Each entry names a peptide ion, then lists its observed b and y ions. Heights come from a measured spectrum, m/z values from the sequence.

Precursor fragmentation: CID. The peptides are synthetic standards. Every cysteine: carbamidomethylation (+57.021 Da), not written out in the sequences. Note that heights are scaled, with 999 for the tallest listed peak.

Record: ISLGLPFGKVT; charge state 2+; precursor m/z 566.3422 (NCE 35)
201.123 <28> [b2]
219.134 <52> [y2]
314.207 <5> [b3]
324.689 <14> [y6++]
347.229 <7> [y3]
371.229 <115> [b4]
381.231 <7> [y7++]
404.250 <30> [y4]
409.742 <2> [y8++]
457.279 <50> [b9++]
466.284 <246> [y9++]
484.313 <428> [b5]
506.813 <369> [b10++]
509.800 <17> [y10++]
551.319 <21> [y5]
581.366 <5> [b6]
648.372 <999> [y6]
728.434 <31> [b7]
761.456 <43> [y7]
785.456 <9> [b8]
818.477 <115> [y8]
913.551 <262> [b9]
931.561 <88> [y9]
1012.619 <257> [b10]
1018.593 <24> [y10]

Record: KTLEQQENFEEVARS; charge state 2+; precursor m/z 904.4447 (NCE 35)
262.151 <33> [y2]
333.188 <188> [y3]
343.234 <24> [b3]
419.209 <17> [y7++]
429.222 <12> [b7++]
432.257 <420> [y4]
472.277 <154> [b4]
476.230 <20> [y8++]
561.299 <536> [y5]
600.335 <77> [b5]
688.820 <19> [b11++]
690.342 <469> [y6]
728.394 <136> [b6]
733.331 <44> [y12++]
738.354 <23> [b12++]
837.410 <450> [y7]
840.397 <383> [y14++]
851.923 <999> [b14++]
857.436 <175> [b7]
951.453 <796> [y8]
971.479 <142> [b8]
1080.496 <662> [y9]
1118.548 <174> [b9]
1208.554 <651> [y10]
1247.590 <248> [b10]
1336.613 <663> [y11]
1376.633 <223> [b11]
1465.655 <277> [y12]
1475.701 <217> [b12]
1546.738 <71> [b13]
1578.740 <251> [y13]
1679.787 <292> [y14]

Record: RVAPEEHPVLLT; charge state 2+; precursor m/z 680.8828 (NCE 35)
233.150 <4> [y2]
256.177 <2> [b2]
327.214 <11> [b3]
346.234 <5> [y3]
410.209 <52> [b7++]
424.267 <4> [b4]
445.302 <1> [y4]
458.735 <41> [b8++]
469.253 <1> [y8++]
508.270 <361> [b9++]
517.779 <1> [y9++]
542.355 <84> [y5]
553.298 <55> [y10++]
553.309 <55> [b5]
564.812 <999> [b10++]
621.354 <893> [b11++]
808.456 <11> [y7]
819.411 <230> [b7]
916.464 <4> [b8]
937.499 <1> [y8]
1015.532 <28> [b9]
1034.552 <13> [y9]
1105.589 <2> [y10]
1128.616 <5> [b10]
1204.657 <3> [y11]
1241.700 <1> [b11]

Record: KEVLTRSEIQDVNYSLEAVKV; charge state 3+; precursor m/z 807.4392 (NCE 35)
246.181 <58> [y2]
258.145 <12> [b2]
273.168 <1> [y5++]
286.176 <8> [b5++]
345.250 <23> [y3]
357.213 <27> [b3]
364.227 <4> [b6++]
373.226 <4> [y7++]
416.287 <45> [y4]
454.758 <13> [y8++]
470.297 <29> [b4]
472.264 <42> [b8++]
528.806 <57> [b9++]
545.329 <38> [y5]
561.314 <10> [y10++]
571.345 <19> [b5]
592.835 <129> [b10++]
650.349 <348> [b11++]
658.413 <62> [y6]
682.856 <32> [y12++]
699.883 <399> [b12++]
727.446 <42> [b6]
739.398 <23> [y13++]
745.445 <153> [y7]
756.904 <232> [b13++]
814.478 <9> [b7]
838.436 <143> [b14++]
847.436 <9> [y15++]
881.952 <132> [b15++]
908.509 <141> [y8]
925.486 <48> [y16++]
938.494 <134> [b16++]
943.521 <71> [b8]
976.010 <122> [y17++]
1003.015 <255> [b17++]
1022.552 <274> [y9]
1032.552 <192> [y18++]
1038.534 <461> [b18++]
1056.605 <88> [b9]
1082.086 <424> [y19++]
1088.068 <999> [b19++]
1121.620 <110> [y10]
1146.608 <729> [y20++]
1152.116 <32> [b20++]
1184.663 <31> [b10]
1236.647 <81> [y11]
1299.690 <31> [b11]
1364.706 <26> [y12]
1398.759 <28> [b12]
1477.790 <15> [y13]
1512.802 <5> [b13]
1606.832 <2> [y14]
1675.865 <3> [b14]
1693.864 <3> [y15]
1951.013 <1> [y17]

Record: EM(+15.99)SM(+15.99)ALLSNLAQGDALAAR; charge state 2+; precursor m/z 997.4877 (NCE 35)
317.193 <92> [y3]
364.117 <1> [b3]
430.277 <86> [y4]
493.275 <138> [y10++]
501.314 <161> [y5]
511.153 <5> [b4]
550.296 <4> [y11++]
582.190 <15> [b5]
593.812 <5> [y12++]
616.341 <63> [y6]
650.354 <18> [y13++]
673.363 <487> [y7]
695.274 <83> [b6]
706.896 <6> [y14++]
742.415 <7> [y15++]
801.421 <404> [y8]
808.358 <154> [b7]
815.933 <9> [y16++]
859.449 <53> [y17++]
872.458 <530> [y9]
895.390 <64> [b8]
985.543 <160> [y10]
1009.433 <12> [b9]
1099.585 <331> [y11]
1122.517 <129> [b10]
1186.617 <999> [y12]
1193.554 <93> [b11]
1299.702 <504> [y13]
1321.613 <102> [b12]
1378.634 <24> [b13]
1412.786 <126> [y14]
1483.823 <73> [y15]
1493.661 <58> [b14]
1564.698 <26> [b15]
1630.858 <11> [y16]
1677.782 <83> [b16]
1717.890 <17> [y17]
1748.819 <43> [b17]
1819.856 <38> [b18]
1864.926 <1> [y18]

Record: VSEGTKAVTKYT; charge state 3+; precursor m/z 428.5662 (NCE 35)
187.108 <90> [b2]
256.639 <2> [y4++]
283.129 <20> [y2]
301.661 <4> [b6++]
306.174 <8> [y5++]
316.150 <5> [b3]
337.179 <8> [b7++]
341.692 <8> [y6++]
373.172 <38> [b4]
386.714 <17> [b8++]
405.740 <6> [y7++]
411.224 <11> [y3]
437.237 <1> [b9++]
456.263 <16> [y8++]
474.219 <6> [b5]
484.774 <223> [y9++]
501.285 <4> [b10++]
512.271 <70> [y4]
549.295 <999> [y10++]
582.817 <13> [b11++]
592.812 <775> [y11++]
602.314 <10> [b6]
611.340 <16> [y5]
673.352 <18> [b7]
682.377 <15> [y6]
772.420 <2> [b8]
810.472 <1> [y7]
873.468 <1> [b9]
911.520 <1> [y8]
968.541 <1> [y9]

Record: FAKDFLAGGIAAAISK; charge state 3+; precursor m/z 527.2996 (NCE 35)
209.637 <1> [y4++]
219.113 <26> [b2]
234.145 <82> [y2]
245.155 <2> [y5++]
280.674 <15> [y6++]
305.155 <3> [b5++]
337.216 <77> [y7++]
347.208 <149> [b3]
347.229 <149> [y3]
361.697 <33> [b6++]
365.727 <43> [y8++]
394.237 <141> [y9++]
397.216 <160> [b7++]
418.266 <162> [y4]
425.727 <102> [b8++]
429.756 <118> [y10++]
454.237 <122> [b9++]
462.235 <11> [b4]
486.298 <10> [y11++]
489.303 <379> [y5]
510.779 <496> [b10++]
546.298 <165> [b11++]
559.832 <23> [y12++]
560.340 <999> [y6]
581.816 <222> [b12++]
609.303 <31> [b5]
617.335 <105> [b13++]
617.346 <105> [y13++]
673.424 <235> [y7]
673.877 <235> [b14++]
681.393 <39> [y14++]
717.393 <103> [b15++]
722.387 <159> [b6]
730.446 <104> [y8]
787.467 <174> [y9]
793.424 <158> [b7]
850.446 <44> [b8]
858.504 <43> [y10]
907.467 <192> [b9]
971.588 <1> [y11]
1020.551 <10> [b10]
1091.588 <1> [b11]
1233.663 <5> [b13]
1233.684 <5> [y13]

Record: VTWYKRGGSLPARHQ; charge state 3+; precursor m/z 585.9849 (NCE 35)
201.123 <48> [b2]
256.140 <4> [y4++]
284.135 <26> [y2]
304.667 <166> [y5++]
361.209 <18> [y6++]
387.203 <15> [b3]
404.725 <8> [y7++]
417.735 <11> [b6++]
433.236 <28> [y8++]
440.236 <78> [y3]
446.245 <8> [b7++]
474.756 <79> [b8++]
511.274 <57> [y4]
539.797 <117> [y10++]
550.266 <114> [b4]
574.814 <343> [b10++]
603.844 <167> [y11++]
608.326 <472> [y5]
623.341 <4> [b11++]
678.361 <6> [b5]
685.376 <428> [y12++]
721.410 <42> [y6]
736.910 <109> [b13++]
778.416 <999> [y13++]
805.439 <296> [b14++]
808.442 <14> [y7]
828.940 <48> [y14++]
834.462 <62> [b6]
865.464 <8> [y8]
891.484 <2> [b7]
922.485 <15> [y9]
948.505 <75> [b8]
1035.537 <4> [b9]
1148.621 <48> [b10]

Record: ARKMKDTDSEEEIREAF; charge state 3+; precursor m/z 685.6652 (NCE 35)
228.146 <34> [b2]
237.123 <21> [y2]
244.144 <17> [b4++]
261.637 <11> [y4++]
308.192 <76> [b5++]
318.179 <5> [y5++]
356.240 <180> [b3]
365.705 <138> [b6++]
416.229 <154> [b7++]
447.222 <50> [y7++]
473.742 <999> [b8++]
487.281 <96> [b4]
517.258 <279> [b9++]
522.267 <453> [y4]
555.259 <43> [y9++]
581.780 <581> [b10++]
615.376 <255> [b5]
635.351 <651> [y5]
646.301 <717> [b11++]
663.296 <160> [y11++]
710.822 <741> [b12++]
730.403 <216> [b6]
764.394 <508> [y6]
767.364 <461> [b13++]
784.857 <59> [y13++]
831.451 <62> [b7]
845.415 <277> [b14++]
850.378 <46> [y14++]
893.436 <695> [y7]
909.936 <389> [b15++]
914.425 <161> [y15++]
945.455 <841> [b16++]
946.477 <297> [b8]
992.476 <13> [y16++]
1022.479 <208> [y8]
1033.510 <23> [b9]
1109.511 <543> [y9]
1162.552 <24> [b10]
1224.538 <86> [y10]
1291.595 <2> [b11]
1325.586 <67> [y11]
1420.637 <5> [b12]
1440.613 <19> [y12]

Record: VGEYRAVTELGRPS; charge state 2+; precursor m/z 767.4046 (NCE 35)
286.140 <12> [b3]
359.204 <10> [y3]
380.203 <3> [y7++]
388.208 <4> [b7++]
416.225 <42> [y4]
429.738 <3> [y8++]
449.203 <11> [b4]
465.256 <2> [y9++]
503.254 <16> [b9++]
529.309 <274> [y5]
543.307 <35> [y10++]
588.306 <29> [b11++]
605.304 <95> [b5]
624.838 <930> [y11++]
658.352 <118> [y6]
666.357 <999> [b12++]
676.341 <36> [b6]
689.360 <16> [y12++]
714.883 <240> [b13++]
717.870 <34> [y13++]
759.400 <101> [y7]
775.410 <41> [b7]
858.468 <130> [y8]
876.457 <36> [b8]
929.505 <240> [y9]
1005.500 <368> [b9]
1085.606 <3> [y10]
1118.584 <85> [b10]
1175.605 <68> [b11]
1248.670 <3> [y11]
1331.707 <3> [b12]
1428.759 <2> [b13]

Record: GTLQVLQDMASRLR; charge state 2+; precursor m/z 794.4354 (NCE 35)
272.160 <9> [b3]
288.203 <38> [y2]
400.219 <22> [b4]
444.304 <15> [y3]
488.753 <20> [y8++]
499.287 <76> [b5]
531.336 <30> [y4]
545.295 <44> [y9++]
594.830 <129> [y10++]
602.373 <25> [y5]
612.372 <78> [b6]
658.859 <150> [y11++]
707.380 <29> [b13++]
715.401 <142> [y12++]
733.414 <999> [y6]
740.430 <50> [b7]
765.925 <75> [y13++]
848.441 <60> [y7]
855.457 <140> [b8]
976.499 <43> [y8]
986.498 <11> [b9]
1057.535 <22> [b10]
1089.583 <63> [y9]
1144.567 <6> [b11]
1188.652 <27> [y10]
1300.668 <110> [b12]
1316.710 <10> [y11]
1413.752 <127> [b13]

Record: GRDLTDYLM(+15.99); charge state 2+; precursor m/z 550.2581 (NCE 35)
166.053 <200> [y1]
214.130 <13> [b2]
272.148 <1> [b5++]
279.137 <224> [y2]
329.157 <9> [b3]
411.193 <16> [b7++]
442.201 <191> [y3]
442.241 <191> [b4]
467.735 <84> [b8++]
521.747 <4> [y8++]
543.289 <89> [b5]
557.228 <17> [y4]
658.275 <204> [y5]
658.315 <204> [b6]
771.359 <7> [y6]
821.379 <311> [b7]
886.386 <10> [y7]
934.463 <999> [b8]

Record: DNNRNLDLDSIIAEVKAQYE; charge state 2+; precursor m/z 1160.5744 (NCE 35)
344.120 <6> [b3]
439.182 <18> [y3]
500.221 <66> [b4]
510.219 <50> [y4]
579.263 <38> [b10++]
582.319 <12> [y10++]
614.264 <84> [b5]
635.805 <31> [b11++]
638.314 <381> [y5]
683.348 <42> [y12++]
727.348 <302> [b6]
737.383 <280> [y6]
792.387 <104> [b14++]
797.404 <13> [y14++]
842.375 <999> [b7]
866.425 <153> [y7]
937.463 <305> [y8]
955.459 <236> [b8]
1046.039 <24> [y18++]
1050.547 <200> [y9]
1070.486 <985> [b9]
1157.518 <1> [b10]
1163.631 <11> [y10]